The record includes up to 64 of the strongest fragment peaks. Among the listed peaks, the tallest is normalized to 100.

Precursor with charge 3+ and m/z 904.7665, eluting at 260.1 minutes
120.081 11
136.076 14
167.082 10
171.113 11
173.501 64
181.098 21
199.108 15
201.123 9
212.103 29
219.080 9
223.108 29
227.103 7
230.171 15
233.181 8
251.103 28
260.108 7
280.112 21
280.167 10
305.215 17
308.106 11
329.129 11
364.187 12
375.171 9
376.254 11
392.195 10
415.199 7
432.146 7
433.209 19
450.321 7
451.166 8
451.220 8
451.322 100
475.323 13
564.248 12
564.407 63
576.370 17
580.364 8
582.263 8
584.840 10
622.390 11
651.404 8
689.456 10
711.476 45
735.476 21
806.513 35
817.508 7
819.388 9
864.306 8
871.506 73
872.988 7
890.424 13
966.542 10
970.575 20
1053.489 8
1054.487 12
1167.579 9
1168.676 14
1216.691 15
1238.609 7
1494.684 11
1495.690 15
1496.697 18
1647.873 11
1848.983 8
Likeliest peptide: SYLSMVGSC(cam)C(cam)TSPNPTVC(cam)FLK(tmtpro), secure, 99%
Chemical formula: C110[13C]7H187N27[15N]2O36S4
Theoretical neutral mass: 2711.2752 Da
Share of listed intensity explained: 57%
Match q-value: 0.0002
Taxon: Bos taurus
Residues whose order the peaks leave open: S1-Y2, V6-N14, P15-T16
Fragment annotation: 120.081 is Imm-F | 136.076 is Imm-Y | 171.113 is PT-CO internal | 181.098 is PT-H2O internal | 199.108 is PT internal | 201.123 is LS internal | 212.103 is PN internal | 219.080 is SM internal | 223.108 is a2 | 251.103 is b2 | 260.108 is VC(cam) internal | 280.112 is C(cam)F-CO internal | 305.215 is intact tag | 308.106 is C(cam)F internal | 364.187 is b3 | 375.171 is SMVG internal | 433.209 is b4-H2O | 451.220 is b4 | 451.322 is y1 | 564.248 is b5-H2O | 564.407 is y2 | 582.263 is b5 | 584.840 is y7^2 | 711.476 is y3 | 871.506 is y4 | 970.575 is y5 | 1168.676 is y7

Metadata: In terms of species, the sample is from Mus musculus. The sample was digested using trypsin. Fragmentation: HCD; instrument: Orbitrap Fusion.